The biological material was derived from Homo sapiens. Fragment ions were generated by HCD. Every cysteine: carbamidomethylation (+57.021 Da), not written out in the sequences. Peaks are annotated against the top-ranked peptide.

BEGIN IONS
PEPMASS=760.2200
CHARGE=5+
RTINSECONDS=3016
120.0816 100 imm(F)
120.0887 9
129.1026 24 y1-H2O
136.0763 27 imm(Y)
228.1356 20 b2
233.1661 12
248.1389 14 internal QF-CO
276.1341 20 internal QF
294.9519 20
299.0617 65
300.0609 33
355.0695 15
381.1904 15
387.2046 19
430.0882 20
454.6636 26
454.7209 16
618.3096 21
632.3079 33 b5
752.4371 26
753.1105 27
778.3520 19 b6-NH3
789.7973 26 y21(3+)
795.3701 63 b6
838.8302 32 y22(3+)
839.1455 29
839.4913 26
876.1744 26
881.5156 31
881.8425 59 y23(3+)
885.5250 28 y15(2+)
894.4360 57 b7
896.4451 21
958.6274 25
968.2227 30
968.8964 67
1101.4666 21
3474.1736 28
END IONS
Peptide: VQFQEYVFLQ[Deamidated]FLGLDKAPSPQKFQPVPYILKK
Chance of being right: 80%
Could also be: VQFQEYVFLQFLGLDKAPSPQKFQPVPYILKK at M+1 - 5%
Deamidation and a 13C precursor both add about 1 Da.
Source protein: Growth/differentiation factor 3 (GDF3, Q9NR23); Position in protein: 22-53; Species: Homo sapiens